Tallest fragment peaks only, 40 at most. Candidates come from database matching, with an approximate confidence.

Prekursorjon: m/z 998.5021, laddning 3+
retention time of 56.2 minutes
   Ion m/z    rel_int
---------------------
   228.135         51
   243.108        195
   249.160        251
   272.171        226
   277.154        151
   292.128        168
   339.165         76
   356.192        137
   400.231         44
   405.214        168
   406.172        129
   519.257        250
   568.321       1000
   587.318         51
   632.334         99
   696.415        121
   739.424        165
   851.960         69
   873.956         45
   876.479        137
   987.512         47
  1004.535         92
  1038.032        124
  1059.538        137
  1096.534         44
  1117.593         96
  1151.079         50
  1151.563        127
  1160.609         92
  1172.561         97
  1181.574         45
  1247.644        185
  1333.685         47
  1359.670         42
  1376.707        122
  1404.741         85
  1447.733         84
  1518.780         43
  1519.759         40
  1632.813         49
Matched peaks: -
Suggested sequence: no peptide assigned

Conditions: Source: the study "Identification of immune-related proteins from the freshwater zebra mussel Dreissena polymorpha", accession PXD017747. The sample originates from Dreissena polymorpha. Proteins were digested with trypsin. Instrument | Q Exactive HF.